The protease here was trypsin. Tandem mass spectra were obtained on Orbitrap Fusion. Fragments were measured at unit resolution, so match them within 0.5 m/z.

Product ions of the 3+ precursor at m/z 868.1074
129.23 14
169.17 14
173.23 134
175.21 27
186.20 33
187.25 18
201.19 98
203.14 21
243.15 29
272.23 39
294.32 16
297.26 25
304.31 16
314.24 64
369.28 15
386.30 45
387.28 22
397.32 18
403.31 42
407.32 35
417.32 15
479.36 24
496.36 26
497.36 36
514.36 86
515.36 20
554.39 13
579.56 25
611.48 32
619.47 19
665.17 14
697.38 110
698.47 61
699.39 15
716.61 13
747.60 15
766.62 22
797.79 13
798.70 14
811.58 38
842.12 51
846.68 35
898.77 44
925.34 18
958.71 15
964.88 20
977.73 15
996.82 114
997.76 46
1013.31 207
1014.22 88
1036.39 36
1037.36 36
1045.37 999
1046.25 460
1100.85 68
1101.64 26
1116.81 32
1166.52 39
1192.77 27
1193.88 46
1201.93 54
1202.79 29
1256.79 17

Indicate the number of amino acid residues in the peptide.
23 amino acid residues.

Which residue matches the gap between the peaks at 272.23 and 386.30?
Here the gap is 114.07, a match for asparagine (N) with its residue mass of 114.04.

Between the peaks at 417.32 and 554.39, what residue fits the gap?
The interval measures 137.07 and matches histidine (H), residue mass 137.06.

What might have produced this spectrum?
* TVANQPPVISFQQM(+15.99)SFISGHIER: almost certain

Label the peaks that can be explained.
- y18^2+, 1045.37
- a2, 173.23
- y17^2+ or b18^2+, 996.82
- b2, 201.19
- b5, 514.36
- y21^2+, 1201.93
- y14^2+, 842.12
- b4, 386.30
- y15^2+, 898.77
- b3, 272.23
- y7, 811.58
- b5-NH3, 497.36
- y1, 175.21
- b5-H2O, 496.36
- b5 13C, 515.36
- y3, 417.32
- y4, 554.39